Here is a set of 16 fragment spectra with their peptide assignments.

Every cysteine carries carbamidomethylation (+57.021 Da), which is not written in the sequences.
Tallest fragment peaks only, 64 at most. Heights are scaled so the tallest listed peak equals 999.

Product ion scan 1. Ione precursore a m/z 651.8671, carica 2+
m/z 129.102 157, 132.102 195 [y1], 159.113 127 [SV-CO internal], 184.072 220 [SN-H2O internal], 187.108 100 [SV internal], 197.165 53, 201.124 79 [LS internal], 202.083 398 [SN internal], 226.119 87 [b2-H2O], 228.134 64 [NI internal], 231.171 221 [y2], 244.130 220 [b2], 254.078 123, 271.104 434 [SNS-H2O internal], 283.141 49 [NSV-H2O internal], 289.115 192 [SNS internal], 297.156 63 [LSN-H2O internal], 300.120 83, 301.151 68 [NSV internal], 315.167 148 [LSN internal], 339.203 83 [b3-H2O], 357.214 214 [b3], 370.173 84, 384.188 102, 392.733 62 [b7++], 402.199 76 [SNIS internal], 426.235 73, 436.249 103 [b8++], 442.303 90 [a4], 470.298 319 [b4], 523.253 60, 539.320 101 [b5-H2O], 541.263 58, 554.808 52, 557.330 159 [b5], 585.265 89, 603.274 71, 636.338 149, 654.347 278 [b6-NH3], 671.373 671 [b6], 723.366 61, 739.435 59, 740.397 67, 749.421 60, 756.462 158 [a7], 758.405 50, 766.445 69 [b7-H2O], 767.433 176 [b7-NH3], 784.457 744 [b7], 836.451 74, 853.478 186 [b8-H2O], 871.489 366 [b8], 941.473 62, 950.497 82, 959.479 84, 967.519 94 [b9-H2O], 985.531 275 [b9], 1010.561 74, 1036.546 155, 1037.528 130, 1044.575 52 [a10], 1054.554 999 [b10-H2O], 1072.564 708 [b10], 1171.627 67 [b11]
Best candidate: KDLLSNISNSVL (0.99)
Mods: none; Elemental formula: C56H99N15O20; Share of listed intensity explained: 80%; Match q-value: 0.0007; Taxon: Caenorhabditis elegans

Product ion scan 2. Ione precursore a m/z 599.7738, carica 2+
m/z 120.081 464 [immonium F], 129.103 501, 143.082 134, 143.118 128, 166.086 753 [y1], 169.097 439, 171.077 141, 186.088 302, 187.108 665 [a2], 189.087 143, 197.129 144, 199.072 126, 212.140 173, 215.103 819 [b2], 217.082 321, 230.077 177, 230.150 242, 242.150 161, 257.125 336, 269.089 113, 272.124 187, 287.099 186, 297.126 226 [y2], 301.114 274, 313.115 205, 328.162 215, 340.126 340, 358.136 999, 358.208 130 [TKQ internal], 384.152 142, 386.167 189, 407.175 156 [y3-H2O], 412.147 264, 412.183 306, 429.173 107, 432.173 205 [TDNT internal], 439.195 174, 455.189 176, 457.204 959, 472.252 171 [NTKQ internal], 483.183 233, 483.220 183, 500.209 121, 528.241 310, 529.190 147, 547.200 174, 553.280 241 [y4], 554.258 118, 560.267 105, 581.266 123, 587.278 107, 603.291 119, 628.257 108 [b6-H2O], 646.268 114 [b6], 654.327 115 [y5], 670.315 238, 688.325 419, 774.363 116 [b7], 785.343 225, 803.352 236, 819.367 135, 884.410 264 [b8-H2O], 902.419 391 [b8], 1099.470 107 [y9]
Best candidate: VDTDNTKQMF (0.99)
Mods: none; Elemental formula: C50H79N13O19S; Share of listed intensity explained: 31%; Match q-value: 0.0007; Taxon: Caenorhabditis elegans

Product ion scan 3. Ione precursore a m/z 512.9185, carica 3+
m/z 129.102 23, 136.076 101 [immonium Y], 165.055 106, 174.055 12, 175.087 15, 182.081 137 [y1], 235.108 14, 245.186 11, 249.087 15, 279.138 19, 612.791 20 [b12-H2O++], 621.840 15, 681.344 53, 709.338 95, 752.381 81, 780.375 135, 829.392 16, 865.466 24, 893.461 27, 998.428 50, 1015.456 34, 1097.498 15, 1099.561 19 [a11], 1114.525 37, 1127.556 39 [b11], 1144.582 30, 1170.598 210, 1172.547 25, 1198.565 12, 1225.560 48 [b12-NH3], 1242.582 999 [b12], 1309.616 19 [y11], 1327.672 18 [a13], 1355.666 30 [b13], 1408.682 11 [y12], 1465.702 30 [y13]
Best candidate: AGVGERTREGNDLY (0.90)
Mods: none; Elemental formula: C63H101N21O24; Share of listed intensity explained: 58%; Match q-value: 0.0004; Taxon: Caenorhabditis elegans

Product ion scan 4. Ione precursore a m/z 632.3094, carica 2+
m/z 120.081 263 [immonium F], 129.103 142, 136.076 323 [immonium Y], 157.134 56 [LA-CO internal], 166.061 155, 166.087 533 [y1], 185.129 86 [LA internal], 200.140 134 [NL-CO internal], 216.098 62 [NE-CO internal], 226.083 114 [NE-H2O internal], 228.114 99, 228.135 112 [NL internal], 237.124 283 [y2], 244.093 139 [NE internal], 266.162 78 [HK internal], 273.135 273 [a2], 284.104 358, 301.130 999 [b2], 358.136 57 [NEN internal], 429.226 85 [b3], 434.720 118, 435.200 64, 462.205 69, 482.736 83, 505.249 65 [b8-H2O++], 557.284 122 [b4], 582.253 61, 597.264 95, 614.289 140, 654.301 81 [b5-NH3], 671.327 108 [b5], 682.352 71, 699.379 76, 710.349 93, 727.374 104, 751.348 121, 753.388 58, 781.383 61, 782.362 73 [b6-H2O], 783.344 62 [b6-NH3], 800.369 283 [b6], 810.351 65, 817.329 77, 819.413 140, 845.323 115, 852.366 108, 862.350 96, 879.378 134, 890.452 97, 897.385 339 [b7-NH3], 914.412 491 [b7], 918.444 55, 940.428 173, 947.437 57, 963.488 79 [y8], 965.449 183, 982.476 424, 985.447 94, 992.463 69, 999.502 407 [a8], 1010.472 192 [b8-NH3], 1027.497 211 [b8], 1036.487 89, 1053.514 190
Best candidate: YHKQNENLAF (0.99)
Mods: none; Elemental formula: C57H82N16O17; Share of listed intensity explained: 60%; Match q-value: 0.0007; Taxon: Caenorhabditis elegans

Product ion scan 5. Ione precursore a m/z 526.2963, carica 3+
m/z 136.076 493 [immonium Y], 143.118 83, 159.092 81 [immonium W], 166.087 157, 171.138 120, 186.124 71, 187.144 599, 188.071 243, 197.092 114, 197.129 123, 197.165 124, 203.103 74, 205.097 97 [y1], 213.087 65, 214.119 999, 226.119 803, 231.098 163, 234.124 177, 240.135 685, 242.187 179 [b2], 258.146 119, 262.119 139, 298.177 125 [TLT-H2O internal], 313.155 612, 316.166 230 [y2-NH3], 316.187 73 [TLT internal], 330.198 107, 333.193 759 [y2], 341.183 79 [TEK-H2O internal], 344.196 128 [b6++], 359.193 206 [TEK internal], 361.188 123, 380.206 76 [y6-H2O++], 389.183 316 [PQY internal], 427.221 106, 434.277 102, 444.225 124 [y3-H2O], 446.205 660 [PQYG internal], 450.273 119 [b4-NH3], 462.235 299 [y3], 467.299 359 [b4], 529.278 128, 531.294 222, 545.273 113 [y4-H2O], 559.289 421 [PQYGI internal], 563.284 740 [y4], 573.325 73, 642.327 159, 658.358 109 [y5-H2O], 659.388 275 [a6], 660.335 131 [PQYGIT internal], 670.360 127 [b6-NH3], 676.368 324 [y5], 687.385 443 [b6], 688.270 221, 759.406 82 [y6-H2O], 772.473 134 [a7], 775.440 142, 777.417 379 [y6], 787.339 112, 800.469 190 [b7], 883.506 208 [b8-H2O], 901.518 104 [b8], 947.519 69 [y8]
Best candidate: KIPQYGITLTEKW (0.99)
Mods: none; Elemental formula: C75H117N17O20; Share of listed intensity explained: 54%; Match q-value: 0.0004; Taxon: Caenorhabditis elegans

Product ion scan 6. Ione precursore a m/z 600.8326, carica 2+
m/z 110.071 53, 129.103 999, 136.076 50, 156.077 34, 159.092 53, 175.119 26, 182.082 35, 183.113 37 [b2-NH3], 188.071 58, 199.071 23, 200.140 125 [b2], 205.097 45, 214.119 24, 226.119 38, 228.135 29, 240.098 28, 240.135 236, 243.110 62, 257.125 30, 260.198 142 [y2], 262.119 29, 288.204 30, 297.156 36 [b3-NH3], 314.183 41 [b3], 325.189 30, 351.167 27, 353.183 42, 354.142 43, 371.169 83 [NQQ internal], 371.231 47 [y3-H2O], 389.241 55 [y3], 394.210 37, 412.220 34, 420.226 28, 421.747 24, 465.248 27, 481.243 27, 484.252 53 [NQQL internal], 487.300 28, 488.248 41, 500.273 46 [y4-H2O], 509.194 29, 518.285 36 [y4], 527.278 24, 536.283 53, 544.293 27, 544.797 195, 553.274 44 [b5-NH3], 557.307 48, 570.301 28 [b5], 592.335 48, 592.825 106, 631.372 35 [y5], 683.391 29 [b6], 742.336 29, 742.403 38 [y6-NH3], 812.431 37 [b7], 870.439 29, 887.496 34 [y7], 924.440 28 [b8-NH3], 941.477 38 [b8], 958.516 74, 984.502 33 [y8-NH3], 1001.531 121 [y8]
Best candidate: AKNQQLEEKL (0.99)
Mods: none; Elemental formula: C51H89N15O18; Share of listed intensity explained: 28%; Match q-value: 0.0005; Taxon: Caenorhabditis elegans

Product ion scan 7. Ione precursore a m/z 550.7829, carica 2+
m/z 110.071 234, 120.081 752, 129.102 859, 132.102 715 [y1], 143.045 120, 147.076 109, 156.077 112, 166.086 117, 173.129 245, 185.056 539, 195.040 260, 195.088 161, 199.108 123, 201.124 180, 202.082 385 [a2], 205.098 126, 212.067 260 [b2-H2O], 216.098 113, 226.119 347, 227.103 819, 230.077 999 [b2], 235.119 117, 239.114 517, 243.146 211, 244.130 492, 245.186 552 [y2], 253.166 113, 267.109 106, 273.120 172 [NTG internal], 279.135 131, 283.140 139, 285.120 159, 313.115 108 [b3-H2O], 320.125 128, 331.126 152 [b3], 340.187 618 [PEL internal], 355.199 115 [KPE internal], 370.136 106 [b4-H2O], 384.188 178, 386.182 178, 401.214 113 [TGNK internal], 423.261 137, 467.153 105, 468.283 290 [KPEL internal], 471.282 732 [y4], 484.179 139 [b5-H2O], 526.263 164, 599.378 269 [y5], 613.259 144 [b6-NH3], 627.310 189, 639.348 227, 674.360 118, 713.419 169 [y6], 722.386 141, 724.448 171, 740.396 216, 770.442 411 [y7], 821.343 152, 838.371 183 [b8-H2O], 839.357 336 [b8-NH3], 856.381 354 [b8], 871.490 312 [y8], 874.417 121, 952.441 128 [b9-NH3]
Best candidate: DNTGNKPELL (0.99)
Mods: none; Elemental formula: C46H77N13O18; Share of listed intensity explained: 45%; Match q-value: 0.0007; Taxon: Caenorhabditis elegans

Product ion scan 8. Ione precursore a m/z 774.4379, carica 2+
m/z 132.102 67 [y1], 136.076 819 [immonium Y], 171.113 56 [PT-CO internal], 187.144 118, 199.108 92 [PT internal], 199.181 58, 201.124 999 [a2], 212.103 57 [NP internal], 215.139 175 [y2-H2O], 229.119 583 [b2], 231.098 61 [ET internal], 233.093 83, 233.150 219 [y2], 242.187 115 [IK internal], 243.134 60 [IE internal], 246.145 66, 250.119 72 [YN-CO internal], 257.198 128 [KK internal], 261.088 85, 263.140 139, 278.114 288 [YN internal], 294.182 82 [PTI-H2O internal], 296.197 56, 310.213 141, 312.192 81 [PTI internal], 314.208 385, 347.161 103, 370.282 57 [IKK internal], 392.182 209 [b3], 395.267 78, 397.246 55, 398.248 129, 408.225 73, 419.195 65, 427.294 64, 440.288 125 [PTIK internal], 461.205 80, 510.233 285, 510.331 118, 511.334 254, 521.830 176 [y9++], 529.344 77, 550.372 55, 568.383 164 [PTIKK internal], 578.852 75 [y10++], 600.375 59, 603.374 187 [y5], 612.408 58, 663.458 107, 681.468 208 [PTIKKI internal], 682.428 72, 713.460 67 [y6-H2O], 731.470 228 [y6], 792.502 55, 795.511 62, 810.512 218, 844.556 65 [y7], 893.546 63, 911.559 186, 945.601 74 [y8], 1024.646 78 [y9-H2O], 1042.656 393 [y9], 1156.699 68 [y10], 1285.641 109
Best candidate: DLYNPTIKKIETL (0.99)
Mods: none; Elemental formula: C71H118N16O22; Share of listed intensity explained: 63%; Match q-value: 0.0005; Taxon: Caenorhabditis elegans

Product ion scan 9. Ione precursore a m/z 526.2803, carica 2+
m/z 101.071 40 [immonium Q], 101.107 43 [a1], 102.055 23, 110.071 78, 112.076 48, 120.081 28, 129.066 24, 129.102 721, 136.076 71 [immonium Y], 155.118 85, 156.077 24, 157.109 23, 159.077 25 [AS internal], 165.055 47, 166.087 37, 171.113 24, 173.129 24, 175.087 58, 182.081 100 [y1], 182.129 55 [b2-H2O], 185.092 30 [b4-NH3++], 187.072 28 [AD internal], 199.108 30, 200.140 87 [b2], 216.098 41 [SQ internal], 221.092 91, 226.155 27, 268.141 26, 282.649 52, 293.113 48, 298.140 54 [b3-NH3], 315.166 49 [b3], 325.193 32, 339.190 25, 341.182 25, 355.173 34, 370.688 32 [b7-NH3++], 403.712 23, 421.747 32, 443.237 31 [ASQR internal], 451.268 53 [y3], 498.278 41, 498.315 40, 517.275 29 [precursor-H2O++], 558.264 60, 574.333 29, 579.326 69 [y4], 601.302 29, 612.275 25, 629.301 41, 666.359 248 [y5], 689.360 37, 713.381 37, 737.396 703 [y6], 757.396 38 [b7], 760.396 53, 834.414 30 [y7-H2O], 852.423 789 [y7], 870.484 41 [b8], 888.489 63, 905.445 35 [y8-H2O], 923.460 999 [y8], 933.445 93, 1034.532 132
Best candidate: KADASQRLY (0.99)
Mods: none; Elemental formula: C45H74N14O15; Share of listed intensity explained: 61%; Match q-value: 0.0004; Taxon: Caenorhabditis elegans

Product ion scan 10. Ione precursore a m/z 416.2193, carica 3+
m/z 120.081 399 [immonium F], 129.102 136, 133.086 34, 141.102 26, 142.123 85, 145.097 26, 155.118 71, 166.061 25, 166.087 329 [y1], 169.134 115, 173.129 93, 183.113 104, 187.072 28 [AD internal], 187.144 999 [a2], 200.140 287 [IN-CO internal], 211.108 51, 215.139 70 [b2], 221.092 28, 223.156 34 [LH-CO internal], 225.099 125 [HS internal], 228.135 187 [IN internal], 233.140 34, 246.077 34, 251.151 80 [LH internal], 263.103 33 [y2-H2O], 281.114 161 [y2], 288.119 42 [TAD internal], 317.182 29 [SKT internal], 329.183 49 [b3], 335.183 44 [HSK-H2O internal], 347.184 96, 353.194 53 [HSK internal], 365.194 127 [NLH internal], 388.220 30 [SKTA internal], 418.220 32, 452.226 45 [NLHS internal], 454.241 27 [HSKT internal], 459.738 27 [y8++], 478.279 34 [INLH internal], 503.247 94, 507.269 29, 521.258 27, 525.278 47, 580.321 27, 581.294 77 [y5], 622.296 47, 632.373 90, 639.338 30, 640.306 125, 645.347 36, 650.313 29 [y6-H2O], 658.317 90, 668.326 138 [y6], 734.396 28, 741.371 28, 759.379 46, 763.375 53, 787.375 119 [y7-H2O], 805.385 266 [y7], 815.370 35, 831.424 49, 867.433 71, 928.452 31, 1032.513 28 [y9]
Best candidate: TINLHSKTADF (0.99)
Mods: none; Elemental formula: C55H87N15O18; Share of listed intensity explained: 66%; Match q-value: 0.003; Taxon: Caenorhabditis elegans

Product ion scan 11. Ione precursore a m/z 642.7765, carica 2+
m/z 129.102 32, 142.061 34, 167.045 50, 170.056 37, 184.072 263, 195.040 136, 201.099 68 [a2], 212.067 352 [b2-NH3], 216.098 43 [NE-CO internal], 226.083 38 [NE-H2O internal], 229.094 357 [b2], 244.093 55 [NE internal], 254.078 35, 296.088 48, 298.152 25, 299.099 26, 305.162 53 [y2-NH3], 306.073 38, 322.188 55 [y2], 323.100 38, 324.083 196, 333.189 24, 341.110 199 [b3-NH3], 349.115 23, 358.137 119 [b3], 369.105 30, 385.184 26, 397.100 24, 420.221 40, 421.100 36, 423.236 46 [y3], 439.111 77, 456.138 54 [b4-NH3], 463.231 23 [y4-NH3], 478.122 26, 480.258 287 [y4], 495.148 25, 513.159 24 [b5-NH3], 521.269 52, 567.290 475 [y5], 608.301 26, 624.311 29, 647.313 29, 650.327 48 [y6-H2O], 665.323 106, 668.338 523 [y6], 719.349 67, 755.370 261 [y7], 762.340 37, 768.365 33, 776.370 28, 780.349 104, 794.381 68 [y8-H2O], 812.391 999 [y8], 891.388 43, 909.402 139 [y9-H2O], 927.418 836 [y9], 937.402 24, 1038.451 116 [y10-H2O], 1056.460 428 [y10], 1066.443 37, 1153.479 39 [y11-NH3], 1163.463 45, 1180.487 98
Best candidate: NNEDGSTSGTRF (0.99)
Mods: none; Elemental formula: C50H77N17O23; Share of listed intensity explained: 74%; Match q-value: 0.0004; Taxon: Caenorhabditis elegans

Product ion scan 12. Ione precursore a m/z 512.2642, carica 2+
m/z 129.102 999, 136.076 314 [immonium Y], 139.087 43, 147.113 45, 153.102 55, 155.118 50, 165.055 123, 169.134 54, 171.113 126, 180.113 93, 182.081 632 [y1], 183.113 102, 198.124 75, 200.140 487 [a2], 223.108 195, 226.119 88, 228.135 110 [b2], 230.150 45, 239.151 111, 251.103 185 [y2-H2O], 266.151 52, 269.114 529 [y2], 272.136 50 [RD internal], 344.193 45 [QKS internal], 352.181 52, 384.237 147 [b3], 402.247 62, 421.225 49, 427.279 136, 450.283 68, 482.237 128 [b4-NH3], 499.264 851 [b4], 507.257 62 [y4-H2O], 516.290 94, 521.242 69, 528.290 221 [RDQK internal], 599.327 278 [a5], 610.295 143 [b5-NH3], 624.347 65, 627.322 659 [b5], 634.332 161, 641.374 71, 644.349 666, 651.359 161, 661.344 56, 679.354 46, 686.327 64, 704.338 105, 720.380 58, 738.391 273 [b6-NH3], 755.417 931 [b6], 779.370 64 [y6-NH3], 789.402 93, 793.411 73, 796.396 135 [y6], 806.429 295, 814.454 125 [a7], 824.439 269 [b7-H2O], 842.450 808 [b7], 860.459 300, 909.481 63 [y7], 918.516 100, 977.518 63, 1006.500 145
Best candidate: NLRDQKSY (0.99)
Mods: none; Elemental formula: C43H70N14O15; Share of listed intensity explained: 59%; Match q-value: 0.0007; Taxon: Caenorhabditis elegans

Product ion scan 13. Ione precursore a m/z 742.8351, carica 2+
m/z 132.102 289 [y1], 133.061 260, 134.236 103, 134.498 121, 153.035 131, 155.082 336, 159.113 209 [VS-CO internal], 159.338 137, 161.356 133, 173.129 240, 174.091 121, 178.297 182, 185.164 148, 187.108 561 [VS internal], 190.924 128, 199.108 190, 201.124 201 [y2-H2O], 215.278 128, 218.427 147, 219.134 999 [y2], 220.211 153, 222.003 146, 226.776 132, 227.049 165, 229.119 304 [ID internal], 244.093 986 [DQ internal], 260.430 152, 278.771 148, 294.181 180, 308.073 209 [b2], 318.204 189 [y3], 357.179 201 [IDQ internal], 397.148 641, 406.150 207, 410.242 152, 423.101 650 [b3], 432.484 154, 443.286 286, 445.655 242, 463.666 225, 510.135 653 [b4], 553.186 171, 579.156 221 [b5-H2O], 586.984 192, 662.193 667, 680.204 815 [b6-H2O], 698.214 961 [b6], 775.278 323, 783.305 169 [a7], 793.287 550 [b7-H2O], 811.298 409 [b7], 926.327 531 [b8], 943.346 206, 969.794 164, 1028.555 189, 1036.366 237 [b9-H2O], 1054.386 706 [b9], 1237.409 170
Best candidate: CM(ox)DSSTIDQIVSL (0.99)
Mods: oxidation on M2; Elemental formula: C59H101N15O25S2; Share of listed intensity explained: 57%; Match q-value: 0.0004; Taxon: Caenorhabditis elegans

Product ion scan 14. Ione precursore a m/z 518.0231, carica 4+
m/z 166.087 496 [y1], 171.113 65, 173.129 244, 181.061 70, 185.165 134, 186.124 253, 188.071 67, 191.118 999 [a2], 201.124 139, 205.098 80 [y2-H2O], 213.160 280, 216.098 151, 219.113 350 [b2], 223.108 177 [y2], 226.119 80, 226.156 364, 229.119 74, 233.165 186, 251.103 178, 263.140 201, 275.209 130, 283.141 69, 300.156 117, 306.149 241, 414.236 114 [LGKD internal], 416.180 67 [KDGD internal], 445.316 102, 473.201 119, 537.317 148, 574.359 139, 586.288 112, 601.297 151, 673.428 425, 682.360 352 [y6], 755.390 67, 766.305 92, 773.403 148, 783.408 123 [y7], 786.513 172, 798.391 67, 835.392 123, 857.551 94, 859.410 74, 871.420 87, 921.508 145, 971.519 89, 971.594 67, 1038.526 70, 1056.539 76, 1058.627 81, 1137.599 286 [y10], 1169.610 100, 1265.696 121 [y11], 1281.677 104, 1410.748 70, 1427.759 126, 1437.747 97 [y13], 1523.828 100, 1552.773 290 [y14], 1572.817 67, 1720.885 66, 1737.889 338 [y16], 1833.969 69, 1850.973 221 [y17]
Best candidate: AFLGKDGDKPKETPKFSGF (0.99)
Mods: none; Elemental formula: C96H145N23O28; Share of listed intensity explained: 39%; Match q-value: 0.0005; Taxon: Caenorhabditis elegans

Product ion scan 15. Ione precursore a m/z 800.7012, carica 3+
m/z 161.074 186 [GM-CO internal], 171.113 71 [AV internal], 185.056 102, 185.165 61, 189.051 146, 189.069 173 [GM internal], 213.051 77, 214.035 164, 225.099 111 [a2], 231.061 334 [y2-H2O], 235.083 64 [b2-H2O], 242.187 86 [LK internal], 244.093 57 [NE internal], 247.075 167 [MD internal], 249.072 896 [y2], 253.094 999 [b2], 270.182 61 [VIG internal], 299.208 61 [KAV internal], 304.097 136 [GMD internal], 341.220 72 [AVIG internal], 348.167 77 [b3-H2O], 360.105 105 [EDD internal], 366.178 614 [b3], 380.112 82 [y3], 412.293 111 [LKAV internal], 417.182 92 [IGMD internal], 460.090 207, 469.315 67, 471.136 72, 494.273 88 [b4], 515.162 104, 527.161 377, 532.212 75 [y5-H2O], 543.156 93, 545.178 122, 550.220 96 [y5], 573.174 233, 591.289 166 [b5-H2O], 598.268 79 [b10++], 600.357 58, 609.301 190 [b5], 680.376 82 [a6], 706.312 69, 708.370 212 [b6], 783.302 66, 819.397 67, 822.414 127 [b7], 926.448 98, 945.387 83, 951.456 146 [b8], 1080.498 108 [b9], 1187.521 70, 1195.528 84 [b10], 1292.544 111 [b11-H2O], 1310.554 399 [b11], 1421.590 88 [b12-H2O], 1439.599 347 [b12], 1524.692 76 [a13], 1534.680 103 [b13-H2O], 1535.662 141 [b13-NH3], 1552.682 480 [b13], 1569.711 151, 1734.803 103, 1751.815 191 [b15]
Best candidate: DHLKDVNEEDDELKAVIGMDD (0.99)
Mods: none; Elemental formula: C99H158N26O41S; Share of listed intensity explained: 75%; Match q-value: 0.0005; Taxon: Caenorhabditis elegans

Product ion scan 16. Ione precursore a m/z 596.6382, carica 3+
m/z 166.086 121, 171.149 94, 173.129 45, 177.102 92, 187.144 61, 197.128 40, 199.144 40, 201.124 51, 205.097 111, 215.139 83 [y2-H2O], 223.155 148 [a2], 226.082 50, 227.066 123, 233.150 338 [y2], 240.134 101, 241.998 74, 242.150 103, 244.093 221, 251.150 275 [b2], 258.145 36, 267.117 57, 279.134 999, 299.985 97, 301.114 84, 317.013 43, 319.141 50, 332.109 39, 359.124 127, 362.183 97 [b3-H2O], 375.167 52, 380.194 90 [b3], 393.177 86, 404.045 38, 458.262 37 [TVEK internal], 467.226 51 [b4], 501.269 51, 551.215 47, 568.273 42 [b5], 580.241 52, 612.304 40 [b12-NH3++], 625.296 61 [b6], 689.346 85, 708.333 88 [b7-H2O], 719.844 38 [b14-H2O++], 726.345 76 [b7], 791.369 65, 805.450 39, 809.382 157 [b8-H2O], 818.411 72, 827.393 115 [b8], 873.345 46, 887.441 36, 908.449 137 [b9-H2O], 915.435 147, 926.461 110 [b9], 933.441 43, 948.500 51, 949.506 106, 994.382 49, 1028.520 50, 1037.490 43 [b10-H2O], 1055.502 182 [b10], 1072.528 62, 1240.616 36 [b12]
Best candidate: HLESTGTTVEKGESVTL (0.99)
Mods: none; Elemental formula: C75H126N20O30; Share of listed intensity explained: 36%; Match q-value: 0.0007; Taxon: Caenorhabditis elegans

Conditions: The sample analysed here came from Caenorhabditis elegans. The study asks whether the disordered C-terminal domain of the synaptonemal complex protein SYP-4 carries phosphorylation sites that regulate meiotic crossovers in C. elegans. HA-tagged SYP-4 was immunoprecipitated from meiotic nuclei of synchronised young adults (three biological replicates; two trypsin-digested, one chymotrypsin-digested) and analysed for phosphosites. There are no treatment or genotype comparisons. Digestion enzyme: chymotrypsin.